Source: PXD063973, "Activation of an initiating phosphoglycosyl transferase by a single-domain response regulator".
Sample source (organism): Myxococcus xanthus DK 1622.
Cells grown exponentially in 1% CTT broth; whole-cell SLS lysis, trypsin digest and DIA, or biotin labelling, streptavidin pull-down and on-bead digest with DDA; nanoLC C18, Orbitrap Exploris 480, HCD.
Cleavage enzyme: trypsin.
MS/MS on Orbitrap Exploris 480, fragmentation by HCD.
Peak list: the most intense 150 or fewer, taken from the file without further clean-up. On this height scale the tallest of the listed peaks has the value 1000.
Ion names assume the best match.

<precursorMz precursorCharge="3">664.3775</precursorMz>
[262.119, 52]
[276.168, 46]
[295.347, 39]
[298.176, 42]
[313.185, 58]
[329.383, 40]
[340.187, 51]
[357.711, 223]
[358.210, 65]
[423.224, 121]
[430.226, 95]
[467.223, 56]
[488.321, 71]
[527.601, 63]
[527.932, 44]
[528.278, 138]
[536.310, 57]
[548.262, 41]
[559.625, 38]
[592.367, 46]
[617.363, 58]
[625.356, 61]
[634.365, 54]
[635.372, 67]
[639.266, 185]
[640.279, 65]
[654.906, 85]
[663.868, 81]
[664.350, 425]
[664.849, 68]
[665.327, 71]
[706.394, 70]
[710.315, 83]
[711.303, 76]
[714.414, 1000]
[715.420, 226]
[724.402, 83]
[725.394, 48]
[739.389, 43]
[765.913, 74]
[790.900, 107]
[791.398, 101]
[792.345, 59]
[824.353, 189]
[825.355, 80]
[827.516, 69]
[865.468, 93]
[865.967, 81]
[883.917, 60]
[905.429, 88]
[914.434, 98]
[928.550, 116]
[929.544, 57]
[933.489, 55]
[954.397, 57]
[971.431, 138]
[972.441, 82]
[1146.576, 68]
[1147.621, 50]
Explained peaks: y(4)+ = 488.321, y(5)+ = 617.363, y(6)+ = 714.414, y(6)++ = 357.711, y(8)+ = 928.550, y(11)++ = 634.365, b(3)+ = 313.185, b(5)+ = 528.278, b(7)+ = 724.402, y(11)-H2O++ = 625.356, b(7)-H2O+ = 706.394, int(TPV) = 298.176, int(PEL) = 340.187, int(PVPE) = 423.224, int(PVPEL) = 536.310, y(6)++ isotope = 358.210, y(6)+ isotope = 715.420
Match: ALQNTPVPELTLPELSLR (highly likely)
Chemical formula: C89H151N23O28 | Calculated mass: 1990.1099 Da | Intensity explained: 42% | Precursor neutral mass: 1990.111 Da | Cleavage: one end was not made by the enzyme